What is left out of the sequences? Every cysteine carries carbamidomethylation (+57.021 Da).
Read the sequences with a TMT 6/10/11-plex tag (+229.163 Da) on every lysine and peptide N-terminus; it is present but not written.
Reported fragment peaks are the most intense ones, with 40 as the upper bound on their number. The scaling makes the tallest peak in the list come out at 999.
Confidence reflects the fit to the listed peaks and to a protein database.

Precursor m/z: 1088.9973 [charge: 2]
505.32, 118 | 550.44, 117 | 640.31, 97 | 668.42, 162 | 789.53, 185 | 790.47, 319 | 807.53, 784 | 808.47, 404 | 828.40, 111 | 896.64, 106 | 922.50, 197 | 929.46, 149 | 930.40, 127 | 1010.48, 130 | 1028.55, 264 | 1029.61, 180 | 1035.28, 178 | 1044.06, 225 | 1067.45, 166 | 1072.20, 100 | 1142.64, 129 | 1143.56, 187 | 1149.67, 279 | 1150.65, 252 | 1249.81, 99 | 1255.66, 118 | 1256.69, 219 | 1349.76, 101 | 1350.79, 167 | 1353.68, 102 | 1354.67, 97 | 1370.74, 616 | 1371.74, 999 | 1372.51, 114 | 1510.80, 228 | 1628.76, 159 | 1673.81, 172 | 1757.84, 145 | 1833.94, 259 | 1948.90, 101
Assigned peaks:
mz,ion
550.44,y4
807.53,y6
922.50,y7
1149.67,y9
1349.76,y11
505.32,b2
668.42,b3
828.40,b4
929.46,b5
1028.55,b6
1142.64,b7
1255.66,b8
1370.74,b9
789.53,y6-18
790.47,y6-17
1010.48,b6-18
1353.68,b9-17
640.31,a3
808.47,y6 13C
1029.61,b6 13C
1150.65,y9 13C
1354.67,b9-17 13C
ID: DCYCTVNLDQEEVFR, probability 0.99
Modifications: only the fixed ones; Chemical formula: C89[13C]4H142N23[15N]O32S2; Calculated mass: 2175.9768 Da; Mass error: +1.5 ppm; Share of listed intensity explained: 57%; Bonds covered: 9 of 14; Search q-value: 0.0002; Neutral mass: 2175.980 Da

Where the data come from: Biological source: Homo sapiens. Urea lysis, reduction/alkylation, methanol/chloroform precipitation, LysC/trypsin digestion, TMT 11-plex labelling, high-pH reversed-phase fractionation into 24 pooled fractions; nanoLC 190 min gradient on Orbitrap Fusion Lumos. Conditions of this sample: run type: fraction series; strain: Jurkat; material: cells; health: T-cell acute lymphoblastic leukemia cell line; time: 4 hours; tmt channels: vehicle (DMSO) x3, ALV1 1 µM, ALV2 1 µM; fraction: 20. Protein digestion was performed with trypsin. Spectra were acquired by CID fragmentation; the instrument was Orbitrap Fusion Lumos. Low-resolution MS/MS; allow 0.5 m/z on fragment masses.